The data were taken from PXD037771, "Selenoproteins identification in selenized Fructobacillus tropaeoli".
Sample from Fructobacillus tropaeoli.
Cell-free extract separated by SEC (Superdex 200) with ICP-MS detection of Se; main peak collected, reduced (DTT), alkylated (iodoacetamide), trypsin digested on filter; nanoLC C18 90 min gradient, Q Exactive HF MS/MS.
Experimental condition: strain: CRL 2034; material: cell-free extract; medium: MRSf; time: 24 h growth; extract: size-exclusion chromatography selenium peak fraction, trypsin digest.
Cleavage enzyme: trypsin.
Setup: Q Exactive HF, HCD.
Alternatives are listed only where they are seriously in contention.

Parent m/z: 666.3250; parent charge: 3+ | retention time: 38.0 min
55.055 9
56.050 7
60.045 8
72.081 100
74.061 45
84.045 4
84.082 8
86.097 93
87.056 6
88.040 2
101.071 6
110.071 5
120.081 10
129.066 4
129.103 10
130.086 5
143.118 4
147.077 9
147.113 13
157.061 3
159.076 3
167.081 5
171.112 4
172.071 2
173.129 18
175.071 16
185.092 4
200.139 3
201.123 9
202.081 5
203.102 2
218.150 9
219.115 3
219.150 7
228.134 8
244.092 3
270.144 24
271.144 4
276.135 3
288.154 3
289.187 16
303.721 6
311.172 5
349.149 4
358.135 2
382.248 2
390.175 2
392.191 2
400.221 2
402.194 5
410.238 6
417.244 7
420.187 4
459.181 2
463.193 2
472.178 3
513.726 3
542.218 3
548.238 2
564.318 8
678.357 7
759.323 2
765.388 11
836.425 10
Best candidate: SSINGGQDTTTVASNFQAAK [secure]
PTMs: none | Chemical formula: C82H133N25O33 | Monoisotopic mass: 1995.9498 Da | Matched intensity: 84% | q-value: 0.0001 | Neutral mass: 1995.953 Da | Order not fixed by the main ion series: G5-D8, T9-V12
Fragment ions:
147.113	y(1)+ +K
74.061	y(1)++
218.150	y(2)+ +A
289.187	y(3)+ +A
417.244	y(4)+ +Q
564.318	y(5)+ +F
678.357	y(6)+ +N
765.388	y(7)+ +S
836.425	y(8)+ +A
175.071	b(2)+ +SS
288.154	b(3)+ +I
402.194	b(4)+ +N
759.323	b(8)+
129.103	y(1)-H2O+
130.086	y(1)-NH3+
200.139	y(2)-H2O+
201.123	y(2)-NH3+
400.221	y(4)-NH3+
157.061	b(2)-H2O+
270.144	b(3)-H2O+
60.045	a(1)+
147.077	a(2)+
143.118	int VA-CO
159.076	int AS
171.112	int VA
172.071	int NG
185.092	int TT-H2O
202.081	int SN
203.102	int TT
228.134	int IN
244.092	int QD
276.135	int FQ
349.149	int SNF
358.135	int GGQD
390.175	int NFQ
420.187	int ASNF
72.081	immonium V
84.045	immonium Q-NH3
84.082	immonium K-NH3
86.097	immonium L/I
87.056	immonium N
88.040	immonium D
101.071	immonium Q
120.081	immonium F